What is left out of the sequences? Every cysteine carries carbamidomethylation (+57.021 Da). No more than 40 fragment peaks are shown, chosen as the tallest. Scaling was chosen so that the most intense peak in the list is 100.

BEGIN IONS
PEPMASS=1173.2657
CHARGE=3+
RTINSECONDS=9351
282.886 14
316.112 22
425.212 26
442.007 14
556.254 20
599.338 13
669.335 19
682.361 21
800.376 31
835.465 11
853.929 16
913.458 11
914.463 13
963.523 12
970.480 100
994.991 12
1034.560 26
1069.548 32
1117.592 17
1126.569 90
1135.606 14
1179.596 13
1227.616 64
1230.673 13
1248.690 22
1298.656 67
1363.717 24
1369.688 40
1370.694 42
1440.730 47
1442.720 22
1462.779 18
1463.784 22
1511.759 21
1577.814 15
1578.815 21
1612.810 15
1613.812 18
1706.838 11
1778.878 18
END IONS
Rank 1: LAVSEVVHQATLDVDEAGATAAAATGVGIMLMSYR
Est. probability: 99%
Runners-up: -
PTMs: none
Molecular formula: C151H249N41O51S2
Matched intensity: 91%
Cleavages seen: 24 of 34
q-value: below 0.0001
Source protein: Thyroxine-binding globulin (LOC115581111, A0A671VW10)
Protein positions: 345-379
Species: Sparus aurata
Order not fixed by the main ion series: L1-V6, V7-H8, A17-A19, S33-R35
Fragment annotation:
| m/z | ion |
|---|---|
| 970.48 | y8 |
| 1126.57 | y10 |
| 1298.66 | y12 |
| 1227.62 | y11 |
| 1440.73 | y14 |
| 1370.69 | y13 isotope |
| 1369.69 | y13 |
| 1069.55 | y9 |
| 800.38 | y6 |
| 1034.56 | b10 |
| 425.21 | y3 |
| 1363.72 | b13 |
| 316.11 | internal DEA |
| 1248.69 | b12 |
| 1463.78 | b14 isotope |
| 682.36 | b13²⁺ |
| 1511.76 | y15 |
| 1578.82 | b15 isotope |
| 556.25 | y4 |
| 669.34 | y5 |
| 1613.81 | y16 isotope |
| 1462.78 | b14 |
| 1117.59 | b11-H2O |
| 853.93 | b16²⁺ |
| 1612.81 | y16 |
| 1577.81 | b15 |
| 1135.61 | b11 |
| 1230.67 | b12-H2O |
| 599.34 | b6 |
| 963.52 | b9 |
| 994.99 | b20-H2O²⁺ |
| 835.47 | b8 |
| 913.46 | y7 |
| 1706.84 | b16 |

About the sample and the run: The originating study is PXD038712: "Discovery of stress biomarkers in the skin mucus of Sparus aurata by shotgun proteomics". Taxon: Sparus aurata. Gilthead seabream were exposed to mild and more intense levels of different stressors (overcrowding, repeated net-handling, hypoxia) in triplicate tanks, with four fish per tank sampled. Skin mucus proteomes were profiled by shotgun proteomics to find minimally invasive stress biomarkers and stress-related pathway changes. Recorded for this sample: material: skin mucus; treatment: hypoxia. Proteolysis: trypsin. Mass spectrometer: Q Exactive.